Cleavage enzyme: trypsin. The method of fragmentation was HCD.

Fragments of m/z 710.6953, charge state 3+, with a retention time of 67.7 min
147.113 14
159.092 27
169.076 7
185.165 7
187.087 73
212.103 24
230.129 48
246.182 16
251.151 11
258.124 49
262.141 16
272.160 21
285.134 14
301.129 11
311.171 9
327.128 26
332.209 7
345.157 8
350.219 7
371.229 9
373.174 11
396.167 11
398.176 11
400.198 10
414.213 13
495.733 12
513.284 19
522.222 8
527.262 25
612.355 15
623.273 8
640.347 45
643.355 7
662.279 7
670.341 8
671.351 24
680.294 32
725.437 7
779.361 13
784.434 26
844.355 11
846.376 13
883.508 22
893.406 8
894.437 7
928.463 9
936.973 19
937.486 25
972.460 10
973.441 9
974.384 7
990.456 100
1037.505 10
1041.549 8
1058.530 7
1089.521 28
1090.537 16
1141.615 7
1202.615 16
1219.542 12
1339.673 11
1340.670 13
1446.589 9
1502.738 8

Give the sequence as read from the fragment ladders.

The precursor sits at m/z 710.6953 with charge 3+, so the neutral mass is 2129.064 Da.

y series, C-terminal end first, starting from the mass of water plus a proton (19.018):
y1 147.113: +128.095 = K
y2 262.141: +115.028 = D
y4 522.222: +260.081 = maybe E + M; order not shown
y5 623.273: +101.051 = T
y6 680.294: +57.021 = G
y7 779.361: +99.067 = V
y8 893.406: +114.045 = N
y9 990.456: +97.050 = P
y10 1089.521: +99.065 = V
y11 1202.615: +113.094 = L/I
y12 1339.673: +137.058 = H
y13 1502.738: +163.065 = Y
From the last y ion to the intact peptide (MH+): 627.33 = a gap (residues unknown)

b series, read from the N-terminus, beginning at a proton (1.007):
b2 258.124: +257.117 = maybe A + W, or E + Q; order not shown
b3 345.157: +87.033 = S
b ion 928.463: +583.306 = a gap (residues unknown)
b ion 1041.549: +113.086 = L/I

Across the two ladders, b 345.157 to the complement of y 1502.738: 283.18 = a gap (residues unknown)

Partial sequence: {257.117}S{283.18}YHLVPNVGT{260.081}DK. L stands for leucine or isoleucine, which have the same mass.

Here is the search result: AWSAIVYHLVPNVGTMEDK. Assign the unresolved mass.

257.117 Da is AW, whose residues add up to 257.116.
283.18 Da is AIV, whose residues add up to 283.190.
260.081 Da is ME, whose residues add up to 260.083.
Total: 2129.062 Da calculated, 2129.064 Da from the precursor.

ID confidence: confident
Fragment matches: y9+ = 990.46; y3-H2O++ = 187.09; b2+ = 258.12; a2+ = 230.13; y6+ = 680.29; y10+ = 1089.52; W immonium = 159.09; int PN = 212.10; int SAI = 272.16; y17++ = 936.97; int IVYH = 513.28; y11+ = 1202.62; y2+ = 262.14; y1+ = 147.11; int YHL = 414.21; y7+ = 779.36; y12+ 13C = 1340.67; y9++ = 495.73; y12+ = 1339.67; int YH = 301.13; y3-H2O+ = 373.17; int HL = 251.15; y9-H2O+ = 972.46; int VYH = 400.20; int SAIV = 371.23; b8+ = 928.46; int VPN = 311.17; y9-NH3+ = 973.44; y13+ = 1502.74; y4+ = 522.22; y5+ = 623.27; b9+ = 1041.55; y12++ = 670.34; b3+ = 345.16; y8+ = 893.41; int HLV = 350.22; y6-H2O+ = 662.28